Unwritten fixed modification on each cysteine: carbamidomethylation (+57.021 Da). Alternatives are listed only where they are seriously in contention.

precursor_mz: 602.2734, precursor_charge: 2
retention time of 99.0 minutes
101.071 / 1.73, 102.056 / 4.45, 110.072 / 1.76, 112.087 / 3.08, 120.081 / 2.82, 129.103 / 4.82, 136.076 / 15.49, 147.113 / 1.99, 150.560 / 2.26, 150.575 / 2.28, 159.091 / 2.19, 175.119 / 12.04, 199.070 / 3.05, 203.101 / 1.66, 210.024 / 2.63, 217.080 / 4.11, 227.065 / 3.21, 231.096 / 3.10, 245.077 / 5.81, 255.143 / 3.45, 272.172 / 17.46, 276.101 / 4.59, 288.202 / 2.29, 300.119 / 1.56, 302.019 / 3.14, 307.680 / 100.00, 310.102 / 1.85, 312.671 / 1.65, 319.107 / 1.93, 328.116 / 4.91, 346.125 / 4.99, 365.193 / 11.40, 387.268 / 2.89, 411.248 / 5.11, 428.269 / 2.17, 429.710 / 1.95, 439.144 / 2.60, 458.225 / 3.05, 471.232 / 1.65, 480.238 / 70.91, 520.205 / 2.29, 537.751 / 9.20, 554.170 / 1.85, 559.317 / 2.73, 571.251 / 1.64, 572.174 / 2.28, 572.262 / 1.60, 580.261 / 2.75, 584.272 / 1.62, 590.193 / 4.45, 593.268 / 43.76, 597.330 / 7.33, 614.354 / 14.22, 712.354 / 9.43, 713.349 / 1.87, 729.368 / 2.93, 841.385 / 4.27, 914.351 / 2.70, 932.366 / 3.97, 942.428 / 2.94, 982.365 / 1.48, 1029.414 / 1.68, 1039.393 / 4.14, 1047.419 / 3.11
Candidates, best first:
  EDTEDWRPR: 0.99
PTMs: none; Elemental formula: C50H74N16O19; Error: +0.5 ppm; Bonds covered: 8 of 8; From protein: PDZ and LIM domain protein 5 (PDLIM5, Q96HC4); Species: Homo sapiens; Measured neutral mass: 1202.532 Da; Cleavage: one end was not made by the enzyme
Labelled peaks: a1 = 102.056, immonium R-NH3 = 112.087, immonium W = 159.091, y1 = 175.119, TE-CO internal = 203.101, a2 = 217.080, b2-H2O = 227.065, TE internal = 231.096, b2 = 245.077, y2-NH3 = 255.143, y2 = 272.172, y4++ = 307.680, b3-H2O = 328.116, b3 = 346.125, y5++ = 365.193, y3-NH3 = 411.248, y3 = 428.269, y6++ = 429.710, y7-H2O++ = 471.232, y7++ = 480.238, y8++ = 537.751, b5-H2O = 572.174, b5 = 590.193, precursor-H2O++ = 593.268, y4-NH3 = 597.330, y4 = 614.354, y5-NH3 = 712.354, y5 = 729.368, y6-NH3 = 841.385, b7-H2O = 914.351, b7 = 932.366, y7-NH3 = 942.428, b8 = 1029.414

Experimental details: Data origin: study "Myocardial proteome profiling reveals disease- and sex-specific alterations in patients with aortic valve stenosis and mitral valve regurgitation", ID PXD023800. Origin (species): Homo sapiens. Enzyme used for proteolysis: trypsin. Fragmentation type: HCD.